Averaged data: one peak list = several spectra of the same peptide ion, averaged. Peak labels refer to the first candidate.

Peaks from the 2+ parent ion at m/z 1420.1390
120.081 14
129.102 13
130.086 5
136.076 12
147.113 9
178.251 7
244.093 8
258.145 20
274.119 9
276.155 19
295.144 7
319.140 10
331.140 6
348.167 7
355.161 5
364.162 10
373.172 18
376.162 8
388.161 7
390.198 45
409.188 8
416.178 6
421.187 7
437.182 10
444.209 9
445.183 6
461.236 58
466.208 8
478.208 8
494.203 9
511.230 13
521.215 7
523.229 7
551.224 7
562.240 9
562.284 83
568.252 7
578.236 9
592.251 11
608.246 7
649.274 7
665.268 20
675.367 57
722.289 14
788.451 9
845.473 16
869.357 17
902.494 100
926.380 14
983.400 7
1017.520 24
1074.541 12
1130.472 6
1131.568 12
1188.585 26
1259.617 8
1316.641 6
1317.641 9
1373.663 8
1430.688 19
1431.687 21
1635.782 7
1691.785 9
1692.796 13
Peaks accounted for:
- y1 +K, 147.11
- y2 +E, 276.16
- y3 +N, 390.20
- y4 +A, 461.24
- y5 +T, 562.28
- y6 +L, 675.37
- y7 +I, 788.45
- y8 +G, 845.47
- y9 +G, 902.49
- y10 +D, 1017.52
- y11 +G, 1074.54
- y12 +G, 1131.57
- y13 +G, 1188.59
- y14 +A, 1259.62
- y15 +G, 1316.64
- y16 +G, 1373.66
- y17 +G, 1430.69
- y20 +GGF, 1691.79
- b4, 319.14
- b5 +G, 376.16
- y1-H2O, 129.10
- y1-NH3, 130.09
- y2-H2O, 258.15
- y3-NH3, 373.17
- y4-NH3, 444.21
- b6-H2O, 521.22
- b7-H2O, 578.24
- b8-H2O, 665.27
- b9-H2O, 722.29
- b10-H2O, 869.36
- b11-H2O, 926.38
- b12-H2O, 983.40
- b13-H2O, 1130.47
- a5, 348.17
- internal-NE, 244.09
- internal-FGGF, 409.19
- internal-TANE, 416.18
- imm. F, 120.08
- imm. Y, 136.08
- y15 iso1, 1317.64
- y17 iso1, 1431.69
- y20 iso1, 1692.80
Best candidate: GFGGGYGSGFGGFGGFGGGAGGGDGGILTANEK - 0.99
Molecular formula: C125H175N35O42; Monoisotopic mass: 2838.2634 Da; From protein: Keratin, type I cytoskeletal 9 (KRT9, P35527); Position in protein: 122-154; Species: Homo sapiens

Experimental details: This one is from Homo sapiens. Fragmentation was done with HCD.